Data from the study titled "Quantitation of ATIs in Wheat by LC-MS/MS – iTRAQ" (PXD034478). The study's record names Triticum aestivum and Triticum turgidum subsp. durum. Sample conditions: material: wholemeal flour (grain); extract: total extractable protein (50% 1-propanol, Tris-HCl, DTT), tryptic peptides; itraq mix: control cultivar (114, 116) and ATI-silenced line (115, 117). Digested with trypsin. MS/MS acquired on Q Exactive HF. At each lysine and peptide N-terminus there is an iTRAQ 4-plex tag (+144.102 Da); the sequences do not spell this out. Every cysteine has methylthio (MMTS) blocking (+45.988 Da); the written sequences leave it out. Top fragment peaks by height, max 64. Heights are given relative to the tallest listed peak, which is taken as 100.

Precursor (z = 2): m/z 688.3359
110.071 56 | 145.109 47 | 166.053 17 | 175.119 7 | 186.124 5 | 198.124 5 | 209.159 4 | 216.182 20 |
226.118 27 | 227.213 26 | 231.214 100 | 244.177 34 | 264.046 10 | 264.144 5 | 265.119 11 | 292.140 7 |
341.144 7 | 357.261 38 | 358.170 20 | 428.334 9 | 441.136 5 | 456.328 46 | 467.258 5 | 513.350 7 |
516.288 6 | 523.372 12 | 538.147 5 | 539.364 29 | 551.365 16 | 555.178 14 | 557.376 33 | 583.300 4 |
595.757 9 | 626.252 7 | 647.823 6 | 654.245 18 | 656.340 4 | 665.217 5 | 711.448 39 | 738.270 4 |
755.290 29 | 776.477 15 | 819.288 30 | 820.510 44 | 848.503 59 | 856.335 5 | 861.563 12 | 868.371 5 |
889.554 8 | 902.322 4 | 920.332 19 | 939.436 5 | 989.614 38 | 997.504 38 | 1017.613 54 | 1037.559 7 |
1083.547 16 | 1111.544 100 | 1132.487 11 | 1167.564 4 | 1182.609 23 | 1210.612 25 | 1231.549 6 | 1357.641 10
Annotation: 166.05 y1 +M[Oxidation], 265.12 y2 +V, 665.22 y5 +HCN, 819.29 y7 +PG, 920.33 y8 +T, 1132.49 y10 +LV, 244.18 b1 +V, 357.26 b2 +L, 456.33 b3 +V, 557.38 b4 +T, 711.45 b6 +PG, 848.50 b7 +H, 997.50 b8 +C, 1111.54 b9 +N, 1210.61 b10 +V, 755.29 y7-CH4SO, 856.34 y8-CH4SO, 902.32 y8-H2O, 539.36 b4-H2O, 216.18 a1, 428.33 a3, 820.51 a7, 1083.55 a9, 264.05 int CN, 292.14 int PGH, 441.14 int PGHC, 555.18 int PGHCN, 654.25 int PGHCNV, 110.07 imm H, 145.11 cleaved tag
Suggested sequence: VLVTPGHCNVM[Oxidation] - 99%
PTMs: oxidation on M11 | Calculated monoisotopic mass: 1374.6580 Da | Intensity explained: 63%